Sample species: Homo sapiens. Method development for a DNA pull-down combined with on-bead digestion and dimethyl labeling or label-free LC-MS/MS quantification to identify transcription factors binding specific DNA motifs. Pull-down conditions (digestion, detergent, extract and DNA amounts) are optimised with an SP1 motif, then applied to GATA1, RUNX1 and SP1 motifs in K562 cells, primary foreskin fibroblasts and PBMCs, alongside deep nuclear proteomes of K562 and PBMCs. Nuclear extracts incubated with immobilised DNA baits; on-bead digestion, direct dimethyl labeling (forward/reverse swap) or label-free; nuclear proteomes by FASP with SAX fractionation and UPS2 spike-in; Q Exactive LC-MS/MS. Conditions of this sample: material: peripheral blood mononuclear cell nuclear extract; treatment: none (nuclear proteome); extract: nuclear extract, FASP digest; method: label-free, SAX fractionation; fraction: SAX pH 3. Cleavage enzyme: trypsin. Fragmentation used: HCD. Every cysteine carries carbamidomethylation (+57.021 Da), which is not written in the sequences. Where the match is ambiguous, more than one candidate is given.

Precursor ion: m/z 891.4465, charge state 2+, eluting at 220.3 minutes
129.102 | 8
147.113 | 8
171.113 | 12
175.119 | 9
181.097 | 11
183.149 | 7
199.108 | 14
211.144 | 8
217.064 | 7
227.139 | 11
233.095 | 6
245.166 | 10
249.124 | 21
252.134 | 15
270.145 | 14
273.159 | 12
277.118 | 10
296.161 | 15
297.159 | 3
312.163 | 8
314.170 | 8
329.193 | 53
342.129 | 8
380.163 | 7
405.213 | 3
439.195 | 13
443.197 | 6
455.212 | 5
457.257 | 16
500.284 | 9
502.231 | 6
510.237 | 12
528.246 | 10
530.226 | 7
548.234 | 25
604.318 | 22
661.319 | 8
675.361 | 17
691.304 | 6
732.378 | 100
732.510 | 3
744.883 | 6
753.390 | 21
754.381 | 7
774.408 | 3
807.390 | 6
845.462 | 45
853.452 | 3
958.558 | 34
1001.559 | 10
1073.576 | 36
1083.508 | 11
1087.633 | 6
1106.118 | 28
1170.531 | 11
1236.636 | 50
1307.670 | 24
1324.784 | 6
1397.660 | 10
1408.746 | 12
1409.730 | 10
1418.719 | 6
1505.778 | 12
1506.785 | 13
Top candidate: EFPTAYDLLGAFQPGR, almost certain
Mods: none; Monoisotopic mass: 1780.8784 Da; Error: +0.0 ppm; Intensity explained: 66%; Backbone bonds with an ion: 12 of 15; Species: Homo sapiens; Neutral mass: 1780.878 Da; Order not fixed by the main ion series: E1-F2, P3-T4, P14-G15
Peak assignments: 171.11 (internal-LG) | 175.12 (y1) | 181.10 (internal-PT-H2O) | 199.11 (internal-PT) | 249.12 (a2) | 252.13 (internal-PTA-H2O) | 270.15 (internal-PTA) | 277.12 (b2) | 312.16 (y3-NH3) | 329.19 (y3) | 457.26 (y4) | 528.25 (b5-H2O) | 548.23 (internal-PTAYD) | 604.32 (y5) | 661.32 (internal-PTAYDL) | 675.36 (y6) | 691.30 (b6-H2O) | 732.38 (y7) | 744.88 (y14-NH3(2+)) | 753.39 (y14(2+)) | 845.46 (y8) | 958.56 (y9) | 1073.58 (y10) | 1236.64 (y11) | 1307.67 (y12) | 1505.78 (y14) | 1506.79 (y14+i)